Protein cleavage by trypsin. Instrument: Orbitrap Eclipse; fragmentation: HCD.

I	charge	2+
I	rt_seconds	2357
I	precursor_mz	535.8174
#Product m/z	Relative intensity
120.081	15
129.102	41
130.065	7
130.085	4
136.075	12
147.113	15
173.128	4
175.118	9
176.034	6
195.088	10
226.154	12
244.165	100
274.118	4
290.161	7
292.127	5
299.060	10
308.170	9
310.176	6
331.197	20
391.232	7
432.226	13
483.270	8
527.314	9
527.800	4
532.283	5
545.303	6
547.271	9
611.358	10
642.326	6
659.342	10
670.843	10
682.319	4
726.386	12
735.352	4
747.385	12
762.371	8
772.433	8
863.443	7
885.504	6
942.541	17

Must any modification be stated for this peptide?
None to report.

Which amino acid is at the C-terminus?
Arginine (R).

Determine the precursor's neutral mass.
The calculation (m/z − 1.00728) × 2 returns 1069.620 Da.

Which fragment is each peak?
mz,ion
175.118,y1 +R
545.303,y5
659.342,y6 +N
772.433,y7 +L
885.504,y8 +L
942.541,y9 +G
642.326,y6-NH3
527.314,p-NH3++

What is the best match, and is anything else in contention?
- KGLLNAEVAR: near certain

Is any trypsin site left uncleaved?
Missed cleavage count: 1; located after K1.

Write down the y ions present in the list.
y1, y5, y6, y7, y8 and y9.